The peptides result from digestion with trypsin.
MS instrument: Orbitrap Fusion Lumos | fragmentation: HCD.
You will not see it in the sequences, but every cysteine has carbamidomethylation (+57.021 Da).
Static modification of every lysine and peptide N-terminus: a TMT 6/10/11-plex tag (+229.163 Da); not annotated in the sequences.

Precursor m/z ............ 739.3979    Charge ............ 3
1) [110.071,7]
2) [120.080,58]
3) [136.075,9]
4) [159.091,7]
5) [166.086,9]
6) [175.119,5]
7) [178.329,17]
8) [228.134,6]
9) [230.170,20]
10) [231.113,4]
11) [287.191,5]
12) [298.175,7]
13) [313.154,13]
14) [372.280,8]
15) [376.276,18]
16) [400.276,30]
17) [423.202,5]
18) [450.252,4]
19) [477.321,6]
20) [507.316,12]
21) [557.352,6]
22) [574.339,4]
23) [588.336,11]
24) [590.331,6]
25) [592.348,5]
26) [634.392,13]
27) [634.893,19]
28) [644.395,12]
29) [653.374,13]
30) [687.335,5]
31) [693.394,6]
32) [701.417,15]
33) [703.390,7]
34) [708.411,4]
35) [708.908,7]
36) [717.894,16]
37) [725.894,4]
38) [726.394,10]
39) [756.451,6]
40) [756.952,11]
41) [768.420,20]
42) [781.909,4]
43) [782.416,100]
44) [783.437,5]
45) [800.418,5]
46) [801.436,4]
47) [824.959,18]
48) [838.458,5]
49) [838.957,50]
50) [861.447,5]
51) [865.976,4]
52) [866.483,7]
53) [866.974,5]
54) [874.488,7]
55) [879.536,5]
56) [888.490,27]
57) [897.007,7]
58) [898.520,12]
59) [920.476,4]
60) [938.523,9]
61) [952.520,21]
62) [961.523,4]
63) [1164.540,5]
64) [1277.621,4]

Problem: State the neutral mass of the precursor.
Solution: From (m/z − 1.00728) × 3 we get 2215.172 Da.

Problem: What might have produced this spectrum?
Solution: GLPFGCSKEEIVQFF - 0.99

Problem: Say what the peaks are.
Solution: 120.080: immonium F, 838.957: b11²⁺, 400.276: b2, 888.490: b12²⁺, 952.520: b13²⁺, 230.170: intact tag, 717.894: b9²⁺, 701.417: b5, 313.154: y2, 644.395: b4, 166.086: y1, 372.280: a2, 228.134: int(VQ), 423.202: y3-H2O, 287.191: b1, 861.447: b6, 574.339: int(SKE)

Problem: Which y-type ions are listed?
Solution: y1 and y2.

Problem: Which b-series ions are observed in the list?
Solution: b1, b2, b4, b5, b6, b9, b11, b12 and b13.

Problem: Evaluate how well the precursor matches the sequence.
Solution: The mass error is -1.5 ppm, as the calculated m/z is 739.3990.

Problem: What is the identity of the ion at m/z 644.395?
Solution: The peak at m/z 644.395 is assigned to b4, which represents the first 4 residues (GLPF), charge 1+.